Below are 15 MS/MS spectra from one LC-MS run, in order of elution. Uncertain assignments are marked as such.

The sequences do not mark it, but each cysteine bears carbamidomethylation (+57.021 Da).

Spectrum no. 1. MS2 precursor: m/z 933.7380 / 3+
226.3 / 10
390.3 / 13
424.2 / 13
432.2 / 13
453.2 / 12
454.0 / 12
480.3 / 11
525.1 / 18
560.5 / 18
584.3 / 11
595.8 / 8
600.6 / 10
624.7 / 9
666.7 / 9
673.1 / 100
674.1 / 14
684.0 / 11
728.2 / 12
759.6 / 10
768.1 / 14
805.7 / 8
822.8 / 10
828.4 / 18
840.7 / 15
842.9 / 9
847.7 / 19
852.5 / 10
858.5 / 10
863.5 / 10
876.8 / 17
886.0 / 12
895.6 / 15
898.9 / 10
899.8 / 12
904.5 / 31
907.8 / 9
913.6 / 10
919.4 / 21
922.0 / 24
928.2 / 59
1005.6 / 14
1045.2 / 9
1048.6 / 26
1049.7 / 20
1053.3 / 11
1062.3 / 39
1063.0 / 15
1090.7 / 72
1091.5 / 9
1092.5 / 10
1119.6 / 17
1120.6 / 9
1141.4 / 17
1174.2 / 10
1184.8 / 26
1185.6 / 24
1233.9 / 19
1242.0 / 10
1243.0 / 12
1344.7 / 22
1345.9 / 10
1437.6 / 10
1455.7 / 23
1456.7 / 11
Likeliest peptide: SGTADSTGPNDAGSGASPGAAGSGPTSGDKSR with a sodium ion in place of a proton (+21.982 Da); the site is not settled
Conf.: uncertain, 40%
Not ruled out: anything else - uncertain, 60%
Neutral mass: 2798.192 Da
Interpreted peaks: 673.1 is y15++, 1090.7 is y25++, 928.2 is precursor-H2O+++, 1062.3 is y24++, 904.5 is y9+, 1184.8 is y27++, 1048.6 is y11+, 1455.7 is b17+, 1344.7 is y15+, 1049.7 is y11+ M+1, 560.5 is y12++, 1119.6 is y12+, 1141.4 is y26++, 768.1 is b18-H2O++, 432.2 is b5+, 390.3 is y3+, 886.0 is y30+++, 1456.7 is b17+ M+1, 852.5 is y20++, 1437.6 is b17-H2O+, 1242.0 is y28++, 1345.9 is y15+ M+1, 1120.6 is y12+ M+1, 805.7 is b19++, 595.8 is y13++

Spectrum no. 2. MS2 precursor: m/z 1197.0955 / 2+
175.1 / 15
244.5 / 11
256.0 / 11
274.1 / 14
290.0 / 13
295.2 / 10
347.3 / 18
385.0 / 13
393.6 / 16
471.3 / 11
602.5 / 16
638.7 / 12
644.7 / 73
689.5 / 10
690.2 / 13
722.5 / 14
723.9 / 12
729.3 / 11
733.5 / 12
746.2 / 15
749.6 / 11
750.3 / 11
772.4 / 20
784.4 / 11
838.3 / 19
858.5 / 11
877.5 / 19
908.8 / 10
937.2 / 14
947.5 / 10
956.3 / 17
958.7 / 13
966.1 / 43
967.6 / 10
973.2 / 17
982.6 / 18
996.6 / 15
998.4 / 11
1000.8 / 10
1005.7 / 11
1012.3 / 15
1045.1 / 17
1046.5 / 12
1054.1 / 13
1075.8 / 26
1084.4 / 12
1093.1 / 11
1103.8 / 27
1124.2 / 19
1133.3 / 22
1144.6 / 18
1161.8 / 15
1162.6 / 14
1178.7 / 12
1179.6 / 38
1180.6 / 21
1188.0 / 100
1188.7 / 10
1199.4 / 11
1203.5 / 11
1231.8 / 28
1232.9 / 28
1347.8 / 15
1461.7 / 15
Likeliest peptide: GADSVTATVEDDKGKTQQLTAEK via the M+1 peak
Conf.: outside chance, 35%
Not ruled out: anything else - favoured, 65%
Neutral mass: 2392.176 Da (M+1 peak)
Interpreted peaks: 1188.0 is precursor-H2O++, 1231.8 is y11+, 1103.8 is y10+, 347.3 is y3+, 973.2 is b19++ or y18-H2O++, 602.5 is b7+, 1161.8 is b12+, 1461.7 is y13+, 1046.5 is b11+ or y9+, 689.5 is y6+

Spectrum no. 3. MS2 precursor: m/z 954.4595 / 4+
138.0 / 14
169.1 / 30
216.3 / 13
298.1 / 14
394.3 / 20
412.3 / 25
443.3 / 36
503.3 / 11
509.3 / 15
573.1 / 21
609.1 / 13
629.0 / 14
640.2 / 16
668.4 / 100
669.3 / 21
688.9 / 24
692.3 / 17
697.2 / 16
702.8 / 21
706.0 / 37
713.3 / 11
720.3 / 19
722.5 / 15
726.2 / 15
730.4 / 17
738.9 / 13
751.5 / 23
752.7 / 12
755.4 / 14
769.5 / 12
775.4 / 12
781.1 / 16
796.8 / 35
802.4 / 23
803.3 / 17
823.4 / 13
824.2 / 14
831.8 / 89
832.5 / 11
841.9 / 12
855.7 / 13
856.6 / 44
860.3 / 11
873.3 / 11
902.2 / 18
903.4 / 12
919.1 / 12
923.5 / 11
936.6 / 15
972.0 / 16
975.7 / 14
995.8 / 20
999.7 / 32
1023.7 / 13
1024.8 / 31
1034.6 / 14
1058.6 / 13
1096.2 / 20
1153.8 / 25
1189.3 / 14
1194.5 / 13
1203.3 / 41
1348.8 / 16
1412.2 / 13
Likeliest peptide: SQESSREVTTGSVNKAPSSN(deam)SGNVPAENPAYPQPAQK
Conf.: outside chance, 35%
Not ruled out: SQESSREVTTGSVNKAPSSNSGN(deam)VPAENPAYPQPAQK - outside chance, 35%; SQESSREVTTGSVN(deam)KAPSSNSGNVPAENPAYPQPAQK - outside chance, 15%; anything else - outside chance, 15%
The peaks do not settle the modification site.
Neutral mass: 3813.809 Da
Interpreted peaks (best match): 668.4 is y6+, 831.8 is b16++ or y7+, 1203.3 is b24++, 706.0 is y13++, 443.3 is y4+, 999.7 is y9+, 1024.8 is b20++, 1153.8 is b23++, 669.3 is y6+ M+1, 995.8 is b30+++, 1348.8 is b13+, 972.0 is b29+++ or y29+++, 755.4 is y14++, 216.3 is b2+, 823.4 is y24+++, 769.5 is b23+++, 923.5 is b18++

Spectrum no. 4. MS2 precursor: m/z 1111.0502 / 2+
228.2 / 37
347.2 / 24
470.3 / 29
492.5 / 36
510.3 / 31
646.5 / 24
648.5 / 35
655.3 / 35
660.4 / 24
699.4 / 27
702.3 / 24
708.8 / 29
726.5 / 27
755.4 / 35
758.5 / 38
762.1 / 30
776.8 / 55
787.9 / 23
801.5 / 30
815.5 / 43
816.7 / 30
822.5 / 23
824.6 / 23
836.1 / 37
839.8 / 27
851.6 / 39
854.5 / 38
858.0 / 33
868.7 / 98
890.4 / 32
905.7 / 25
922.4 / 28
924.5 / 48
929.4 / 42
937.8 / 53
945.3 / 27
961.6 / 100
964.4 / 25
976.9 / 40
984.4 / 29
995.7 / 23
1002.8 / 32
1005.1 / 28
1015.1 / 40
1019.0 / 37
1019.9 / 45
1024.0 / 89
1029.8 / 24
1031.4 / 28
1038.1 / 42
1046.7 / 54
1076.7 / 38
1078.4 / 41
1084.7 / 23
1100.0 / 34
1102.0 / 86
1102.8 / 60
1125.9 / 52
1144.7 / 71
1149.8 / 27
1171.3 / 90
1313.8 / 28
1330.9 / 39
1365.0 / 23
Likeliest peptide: AIDADFEKADSKNPAHYSIK via the M+1 peak
Conf.: uncertain, 45%
Not ruled out: anything else - uncertain, 55%
Neutral mass: 2220.086 Da (M+1 peak)
Interpreted peaks: 961.6 is b9+, 1102.0 is precursor-H2O++, 1144.7 is y10+, 815.5 is y7+, 929.4 is y8+, 1330.9 is y12+, 1076.7 is b10+, 1019.0 is y18++, 890.4 is b8+, 510.3 is y4+, 1313.8 is y12-NH3+, 347.2 is y3+, 646.5 is b12++

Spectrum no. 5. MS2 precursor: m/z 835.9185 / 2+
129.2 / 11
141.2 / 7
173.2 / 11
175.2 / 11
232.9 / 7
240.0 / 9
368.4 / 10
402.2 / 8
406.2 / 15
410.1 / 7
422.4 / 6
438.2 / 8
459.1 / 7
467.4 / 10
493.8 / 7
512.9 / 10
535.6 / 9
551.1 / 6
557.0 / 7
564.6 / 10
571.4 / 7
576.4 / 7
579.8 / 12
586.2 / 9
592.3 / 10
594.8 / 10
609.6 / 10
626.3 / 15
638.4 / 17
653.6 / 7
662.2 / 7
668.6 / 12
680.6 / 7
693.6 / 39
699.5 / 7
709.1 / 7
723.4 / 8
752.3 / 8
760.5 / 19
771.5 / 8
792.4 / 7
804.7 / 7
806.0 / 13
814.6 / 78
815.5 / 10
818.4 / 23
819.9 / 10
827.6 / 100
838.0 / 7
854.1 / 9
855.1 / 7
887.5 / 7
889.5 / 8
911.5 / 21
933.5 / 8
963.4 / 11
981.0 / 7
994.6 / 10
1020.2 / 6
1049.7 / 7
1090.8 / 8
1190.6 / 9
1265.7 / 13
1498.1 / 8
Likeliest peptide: (carb)-IELNRLEPAGEACR
Conf.: uncertain, 55%
Not ruled out: anything else - uncertain, 45%
Neutral mass: 1669.822 Da
Interpreted peaks: 693.6 is y12++, 911.5 is b7+, 760.5 is y7+, 406.2 is y3+, 1265.7 is b11+, 579.8 is y10++, 175.2 is y1+, 129.2 is a1+, 592.3 is y5+, 889.5 is y8+

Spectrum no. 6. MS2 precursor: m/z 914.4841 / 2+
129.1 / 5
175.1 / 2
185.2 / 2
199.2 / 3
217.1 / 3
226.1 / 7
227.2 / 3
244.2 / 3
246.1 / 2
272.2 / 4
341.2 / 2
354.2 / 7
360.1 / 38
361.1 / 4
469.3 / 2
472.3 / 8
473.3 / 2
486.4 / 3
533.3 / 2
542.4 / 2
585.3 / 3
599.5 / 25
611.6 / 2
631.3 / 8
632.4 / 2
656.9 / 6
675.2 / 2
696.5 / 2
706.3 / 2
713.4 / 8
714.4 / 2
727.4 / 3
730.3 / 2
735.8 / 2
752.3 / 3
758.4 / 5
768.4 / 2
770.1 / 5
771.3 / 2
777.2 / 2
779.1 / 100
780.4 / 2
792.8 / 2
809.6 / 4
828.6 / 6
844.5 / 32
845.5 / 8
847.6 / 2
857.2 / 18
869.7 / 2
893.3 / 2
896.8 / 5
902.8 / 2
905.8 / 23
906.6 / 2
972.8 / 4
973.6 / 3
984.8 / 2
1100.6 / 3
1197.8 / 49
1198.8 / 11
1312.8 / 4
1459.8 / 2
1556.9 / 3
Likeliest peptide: N(deam)GVPFDPQKPTITSGIR
Conf.: secure, 98%
Formula: C81H130N22O26; Precursor error: +0.5 ppm; Bonds covered: 10 of 16; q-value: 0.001; Species: Methylorubrum extorquens; Neutral mass: 1826.954 Da
Interpreted peaks: 779.1 is y14++, 1197.8 is y11+, 844.5 is y8+, 599.5 is y11++, 905.8 is precursor-H2O++, 857.2 is y16++, 1198.8 is y11+ M+1, 845.5 is y8+ M+1, 631.3 is b6+, 656.9 is y12++, 272.2 is b3+, 1312.8 is y12+, 972.8 is y9+, 1556.9 is y14+, 1100.6 is y10+, 244.2 is a3+, 973.6 is y9+ M+1, 1459.8 is y13+, 175.1 is y1+, 533.3 is y5+, 632.4 is b6+ M+1

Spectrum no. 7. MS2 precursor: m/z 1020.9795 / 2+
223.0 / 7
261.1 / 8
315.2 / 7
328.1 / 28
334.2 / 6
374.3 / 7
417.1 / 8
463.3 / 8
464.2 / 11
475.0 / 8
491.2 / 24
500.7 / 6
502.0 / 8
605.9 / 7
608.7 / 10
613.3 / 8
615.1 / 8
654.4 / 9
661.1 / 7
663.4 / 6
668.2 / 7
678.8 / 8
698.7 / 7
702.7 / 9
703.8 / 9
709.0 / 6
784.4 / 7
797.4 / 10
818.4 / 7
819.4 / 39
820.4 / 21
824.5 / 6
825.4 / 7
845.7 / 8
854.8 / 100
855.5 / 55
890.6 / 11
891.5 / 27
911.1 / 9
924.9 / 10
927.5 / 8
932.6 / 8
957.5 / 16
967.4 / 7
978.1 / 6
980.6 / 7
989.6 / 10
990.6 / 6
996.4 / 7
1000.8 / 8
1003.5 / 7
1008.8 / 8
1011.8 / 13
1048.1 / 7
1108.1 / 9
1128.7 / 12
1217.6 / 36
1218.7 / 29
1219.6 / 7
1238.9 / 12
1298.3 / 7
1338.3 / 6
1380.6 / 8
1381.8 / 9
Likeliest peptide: YGLPN(deam)DYPMVAPNYAAQR
Conf.: probable, 90%
Formula: C92H133N23O28S; Precursor error: +1.6 ppm; Bonds covered: 8 of 17; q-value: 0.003; Species: Methylorubrum extorquens; Neutral mass: 2039.944 Da
Interpreted peaks: 854.8 is y15++, 819.4 is y7+, 1217.6 is y11+, 1218.7 is y11+ M+1, 820.4 is y7+ M+1, 890.6 is y8+, 989.6 is y9+, 911.1 is y16++, 1381.8 is y12+ M+1, 845.7 is y15-H2O++, 1380.6 is y12+, 374.3 is y3+, 824.5 is b7+, 334.2 is b3+, 990.6 is y9+ M+1

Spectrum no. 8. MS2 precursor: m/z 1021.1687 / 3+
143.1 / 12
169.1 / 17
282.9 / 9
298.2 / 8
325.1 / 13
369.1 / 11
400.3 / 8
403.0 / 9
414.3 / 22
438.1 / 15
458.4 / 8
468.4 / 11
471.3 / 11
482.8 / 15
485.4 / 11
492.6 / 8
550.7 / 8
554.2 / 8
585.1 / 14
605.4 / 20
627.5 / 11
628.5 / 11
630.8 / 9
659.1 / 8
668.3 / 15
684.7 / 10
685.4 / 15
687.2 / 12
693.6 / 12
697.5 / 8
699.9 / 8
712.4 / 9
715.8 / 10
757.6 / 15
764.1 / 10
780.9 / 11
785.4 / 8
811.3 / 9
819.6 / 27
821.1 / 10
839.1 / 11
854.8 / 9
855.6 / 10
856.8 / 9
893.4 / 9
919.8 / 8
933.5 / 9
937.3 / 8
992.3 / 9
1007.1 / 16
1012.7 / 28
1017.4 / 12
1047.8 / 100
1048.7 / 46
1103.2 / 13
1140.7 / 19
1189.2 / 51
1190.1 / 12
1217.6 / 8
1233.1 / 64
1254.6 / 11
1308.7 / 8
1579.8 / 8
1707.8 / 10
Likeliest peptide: AAEAAALSPWPGYTEPDYTQTVN(deam)GVAKPR
Conf.: favoured, 80%
Not ruled out: AAEAAALSPWPGYTEPDYTQ(deam)TVNGVAKPR - outside chance, 5%
The peaks do not settle the modification site.
Neutral mass: 3060.484 Da
Interpreted peaks (best match): 1047.8 is y19++, 1189.2 is y21++, 414.3 is b5+, 1140.7 is y20++, 685.4 is b8+, 325.1 is b4-H2O+, 143.1 is b2+, 471.3 is y4+, 627.5 is y6+, 485.4 is b6+, 855.6 is b17-H2O++, 400.3 is y3+

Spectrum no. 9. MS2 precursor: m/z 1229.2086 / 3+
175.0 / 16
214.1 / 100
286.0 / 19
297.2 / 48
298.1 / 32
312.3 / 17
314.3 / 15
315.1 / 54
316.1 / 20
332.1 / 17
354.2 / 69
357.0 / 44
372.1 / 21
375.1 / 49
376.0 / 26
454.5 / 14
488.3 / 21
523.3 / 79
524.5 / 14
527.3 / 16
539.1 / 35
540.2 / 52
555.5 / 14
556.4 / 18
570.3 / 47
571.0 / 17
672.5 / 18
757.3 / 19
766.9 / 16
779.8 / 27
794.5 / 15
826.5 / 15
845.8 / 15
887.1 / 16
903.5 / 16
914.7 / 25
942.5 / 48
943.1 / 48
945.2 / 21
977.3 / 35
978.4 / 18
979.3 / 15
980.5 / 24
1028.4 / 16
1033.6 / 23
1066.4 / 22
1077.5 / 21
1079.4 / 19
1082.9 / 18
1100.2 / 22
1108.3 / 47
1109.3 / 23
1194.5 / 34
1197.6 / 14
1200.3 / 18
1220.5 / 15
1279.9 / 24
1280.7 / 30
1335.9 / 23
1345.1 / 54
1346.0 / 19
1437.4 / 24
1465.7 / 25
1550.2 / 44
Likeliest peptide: (carb)-GLTGTDPEAIEGDSTFEGDVENETTPEGGVDPNHR
Conf.: uncertain, 40%
Not ruled out: anything else - uncertain, 60%
Neutral mass: 3684.604 Da
Interpreted peaks: 214.1 is b2+, 523.3 is y4+, 354.2 is b4-H2O+, 315.1 is b3+, 297.2 is b3-H2O+, 570.3 is b6-H2O+, 1550.2 is y29++, 1194.5 is y22++, 980.5 is y9+, 1279.9 is y24++ or y12+, 1033.6 is y29+++, 1100.2 is y20++, 1077.5 is y10+, 372.1 is b4+, 1082.9 is b21++, 312.3 is y2+, 175.0 is y1+, 826.5 is y15++, 794.5 is y7+, 524.5 is y4+ M+1

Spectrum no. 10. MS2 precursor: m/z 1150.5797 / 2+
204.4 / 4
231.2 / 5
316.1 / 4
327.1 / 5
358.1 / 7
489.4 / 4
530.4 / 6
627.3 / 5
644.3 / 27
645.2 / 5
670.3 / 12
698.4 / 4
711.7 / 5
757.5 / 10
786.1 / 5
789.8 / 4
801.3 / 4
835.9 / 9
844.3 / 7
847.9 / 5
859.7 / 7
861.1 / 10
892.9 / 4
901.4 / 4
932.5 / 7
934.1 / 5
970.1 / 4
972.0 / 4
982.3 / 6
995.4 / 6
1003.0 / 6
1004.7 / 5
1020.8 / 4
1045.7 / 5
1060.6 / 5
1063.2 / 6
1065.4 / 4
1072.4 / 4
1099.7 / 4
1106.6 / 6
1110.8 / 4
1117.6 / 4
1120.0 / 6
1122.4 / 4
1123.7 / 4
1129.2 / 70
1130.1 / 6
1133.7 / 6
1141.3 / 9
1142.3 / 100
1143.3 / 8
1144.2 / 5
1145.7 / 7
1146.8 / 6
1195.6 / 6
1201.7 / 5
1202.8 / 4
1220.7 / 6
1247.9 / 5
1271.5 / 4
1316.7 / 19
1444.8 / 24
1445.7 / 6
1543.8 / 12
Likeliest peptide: (carb)-GQESQALVKDGVLYVTGSYSR
Conf.: probable, 85%
Not ruled out: anything else - outside chance, 15%
Formula: C99H158N28O35; Precursor error: +0.2 ppm; Bonds covered: 9 of 20; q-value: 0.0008; Neutral mass: 2299.145 Da
Interpreted peaks: 644.3 is b6+, 1444.8 is y13+, 1316.7 is y12+, 1543.8 is y14+, 670.3 is y6+, 757.5 is b7+, 358.1 is b3+, 932.5 is y8+, 1445.7 is y13+ M+1, 645.2 is b6+ M+1, 1201.7 is y11+, 627.3 is b6-NH3+, 1045.7 is y9+, 1099.7 is b10+, 1202.8 is y11+ M+1

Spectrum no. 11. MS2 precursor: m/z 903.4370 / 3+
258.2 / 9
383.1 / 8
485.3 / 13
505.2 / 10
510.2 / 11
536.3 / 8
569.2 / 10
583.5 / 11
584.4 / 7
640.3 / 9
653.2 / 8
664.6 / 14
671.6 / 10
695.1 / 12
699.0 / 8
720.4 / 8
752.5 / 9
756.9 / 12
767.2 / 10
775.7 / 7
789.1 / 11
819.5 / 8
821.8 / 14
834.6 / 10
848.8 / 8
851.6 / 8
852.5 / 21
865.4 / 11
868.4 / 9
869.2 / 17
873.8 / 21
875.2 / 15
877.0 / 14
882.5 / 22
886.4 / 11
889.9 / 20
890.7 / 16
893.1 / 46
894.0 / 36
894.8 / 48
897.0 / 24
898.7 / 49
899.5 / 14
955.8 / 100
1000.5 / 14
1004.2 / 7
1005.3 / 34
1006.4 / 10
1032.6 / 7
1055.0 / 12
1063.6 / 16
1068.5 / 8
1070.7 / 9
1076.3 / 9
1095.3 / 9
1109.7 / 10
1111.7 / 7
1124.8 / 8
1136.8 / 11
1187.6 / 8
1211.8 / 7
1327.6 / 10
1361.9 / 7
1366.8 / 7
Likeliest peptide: N(deam)GNPDTVVPGLMALGEAACVSVHGANR via the M+1 peak
Conf.: outside chance, 20%
Not ruled out: NGNPDTVVPGLMALGEAACVSVHGAN(deam)R via the M+1 peak - outside chance, 5%; NGN(deam)PDTVVPGLMALGEAACVSVHGANR via the M+1 peak - outside chance, 5%; anything else - favoured, 70%
Neutral mass: 2707.289 Da (M+1 peak)
Interpreted peaks (best match): 955.8 is y19++, 1005.3 is y20++, 664.6 is y13++, 821.8 is y16++, 1327.6 is y13+, 1070.7 is y10+, 653.2 is y6+, 1068.5 is b22-H2O++, 819.5 is b17++

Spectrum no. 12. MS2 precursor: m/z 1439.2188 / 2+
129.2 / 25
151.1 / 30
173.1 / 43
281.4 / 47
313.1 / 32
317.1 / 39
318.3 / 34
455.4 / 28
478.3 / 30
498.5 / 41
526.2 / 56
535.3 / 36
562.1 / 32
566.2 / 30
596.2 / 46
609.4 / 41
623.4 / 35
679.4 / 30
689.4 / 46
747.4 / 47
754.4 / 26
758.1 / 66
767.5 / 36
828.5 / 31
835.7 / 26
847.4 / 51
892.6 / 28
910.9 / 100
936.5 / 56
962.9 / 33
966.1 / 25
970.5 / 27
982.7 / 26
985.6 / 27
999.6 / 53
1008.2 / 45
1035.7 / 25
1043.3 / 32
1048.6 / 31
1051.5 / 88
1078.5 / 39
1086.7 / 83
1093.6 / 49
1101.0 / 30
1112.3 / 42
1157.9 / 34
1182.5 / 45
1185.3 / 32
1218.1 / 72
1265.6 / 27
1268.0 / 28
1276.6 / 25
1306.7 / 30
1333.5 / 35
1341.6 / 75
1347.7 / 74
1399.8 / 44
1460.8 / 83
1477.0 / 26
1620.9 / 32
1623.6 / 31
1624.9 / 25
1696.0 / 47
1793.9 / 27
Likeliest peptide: LAQPEEVANMVAYLCTPAASATTGAALR via the M+1 peak
Conf.: probable, 90%
Formula: C123H202N34O41S2; Bonds covered: 11 of 27; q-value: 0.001; Species: Methylorubrum extorquens; Neutral mass: 2876.423 Da (M+1 peak)
Interpreted peaks: 1460.8 is y15+, 1086.7 is y12+, 1347.7 is y14+, 847.4 is y9+, 689.4 is y7+, 1182.5 is b11+, 767.5 is b7+, 962.9 is y19++, 313.1 is b3+, 1623.6 is y16+, 1793.9 is y18+

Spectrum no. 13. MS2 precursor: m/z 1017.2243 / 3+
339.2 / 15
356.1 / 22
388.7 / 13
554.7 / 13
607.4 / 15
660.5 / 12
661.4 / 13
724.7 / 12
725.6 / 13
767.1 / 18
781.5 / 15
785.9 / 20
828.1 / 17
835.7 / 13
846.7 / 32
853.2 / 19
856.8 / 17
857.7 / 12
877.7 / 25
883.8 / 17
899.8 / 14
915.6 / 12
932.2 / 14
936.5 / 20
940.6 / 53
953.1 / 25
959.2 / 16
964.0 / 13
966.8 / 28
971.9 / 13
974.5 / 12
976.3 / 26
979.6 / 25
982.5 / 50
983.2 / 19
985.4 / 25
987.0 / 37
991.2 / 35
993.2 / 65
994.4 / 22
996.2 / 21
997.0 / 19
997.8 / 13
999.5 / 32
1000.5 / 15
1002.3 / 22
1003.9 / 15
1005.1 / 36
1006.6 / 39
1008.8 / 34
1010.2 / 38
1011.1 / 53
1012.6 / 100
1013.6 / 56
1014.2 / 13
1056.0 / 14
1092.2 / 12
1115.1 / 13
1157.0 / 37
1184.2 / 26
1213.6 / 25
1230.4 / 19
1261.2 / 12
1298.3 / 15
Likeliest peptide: not identified
Neutral mass: 3048.651 Da

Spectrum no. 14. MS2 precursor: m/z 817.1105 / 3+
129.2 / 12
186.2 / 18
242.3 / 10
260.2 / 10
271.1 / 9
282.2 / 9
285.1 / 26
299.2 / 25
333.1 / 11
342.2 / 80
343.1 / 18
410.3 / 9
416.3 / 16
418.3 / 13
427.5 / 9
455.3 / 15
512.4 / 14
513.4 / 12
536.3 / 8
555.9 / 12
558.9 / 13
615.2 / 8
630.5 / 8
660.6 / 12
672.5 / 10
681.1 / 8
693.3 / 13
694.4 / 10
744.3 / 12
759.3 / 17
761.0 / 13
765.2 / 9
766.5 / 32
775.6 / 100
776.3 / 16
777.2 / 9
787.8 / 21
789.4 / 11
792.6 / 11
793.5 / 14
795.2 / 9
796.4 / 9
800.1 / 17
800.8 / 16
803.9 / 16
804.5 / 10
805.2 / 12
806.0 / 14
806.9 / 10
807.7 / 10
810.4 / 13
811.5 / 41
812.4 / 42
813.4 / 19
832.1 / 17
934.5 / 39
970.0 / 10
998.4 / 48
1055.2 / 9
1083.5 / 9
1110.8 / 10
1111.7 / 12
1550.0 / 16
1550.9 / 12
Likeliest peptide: (carb)-IQGIGAGFIPDNLHTDILDGVLK
Conf.: uncertain, 40%
Not ruled out: anything else - uncertain, 60%
Neutral mass: 2448.310 Da
Interpreted peaks: 775.6 is y14++, 342.2 is b3+, 998.4 is y19++, 811.5 is precursor-H2O+++, 766.5 is y14-H2O++, 285.1 is b2+, 832.1 is y15++, 416.3 is y4+, 1550.0 is y14+, 455.3 is b4+, 512.4 is b5+, 555.9 is y10++, 1550.9 is y14+ M+1, 129.2 is a1+ or y1-H2O+, 789.4 is b15++, 242.3 is y2-H2O+, 970.0 is y18++, 260.2 is y2+, 1110.8 is y10+, 1083.5 is y21++

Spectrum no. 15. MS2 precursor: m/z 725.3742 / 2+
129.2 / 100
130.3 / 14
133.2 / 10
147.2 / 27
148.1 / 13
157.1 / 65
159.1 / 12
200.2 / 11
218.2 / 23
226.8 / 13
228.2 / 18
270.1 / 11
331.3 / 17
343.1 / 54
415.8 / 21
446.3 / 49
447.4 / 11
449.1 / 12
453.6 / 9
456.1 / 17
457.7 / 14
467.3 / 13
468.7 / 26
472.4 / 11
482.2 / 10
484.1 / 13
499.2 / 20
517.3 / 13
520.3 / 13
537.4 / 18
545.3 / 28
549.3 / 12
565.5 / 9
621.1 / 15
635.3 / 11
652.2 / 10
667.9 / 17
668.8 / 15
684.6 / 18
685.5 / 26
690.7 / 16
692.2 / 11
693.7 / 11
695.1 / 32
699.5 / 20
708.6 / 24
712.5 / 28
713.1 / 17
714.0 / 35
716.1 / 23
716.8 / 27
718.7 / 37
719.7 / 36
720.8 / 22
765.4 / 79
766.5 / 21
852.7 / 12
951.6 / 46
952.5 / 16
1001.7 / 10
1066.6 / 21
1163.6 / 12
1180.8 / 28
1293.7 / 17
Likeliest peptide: (carb)-LLNDWGYVDLAK
Conf.: probable, 85%
Not ruled out: anything else - outside chance, 15%
Formula: C67H100N16O20; Precursor error: +2.7 ppm; Bonds covered: 11 of 11; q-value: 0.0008; Species: Methylorubrum extorquens; Neutral mass: 1448.734 Da
Interpreted peaks: 129.2 is a1+, 765.4 is y7+, 157.1 is b1+, 446.3 is y4+, 951.6 is y8+, 1180.8 is y10+, 545.3 is y5+, 147.2 is y1+, 685.5 is b5+, 708.6 is y6+, 218.2 is y2+, 766.5 is y7+ M+1, 1066.6 is y9+, 499.2 is b4+, 331.3 is y3+, 1293.7 is y11+, 952.5 is y8+ M+1, 159.1 is imm(W), 1163.6 is y10-NH3+, 447.4 is y4+ M+1, 270.1 is b2+, 200.2 is y2-H2O+, 482.2 is b4-NH3+

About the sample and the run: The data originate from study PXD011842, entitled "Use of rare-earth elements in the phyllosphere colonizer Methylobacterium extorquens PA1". The specimen is from Methylorubrum extorquens PA1. Sample details: strain: PA1; material: bacterial cells; setting: in planta (Arabidopsis thaliana phyllosphere). Protease for the digest: trypsin. Peptides were fragmented with HCD and the spectra were recorded on Orbitrap Fusion. Fragment m/z values are accurate only to about 0.5.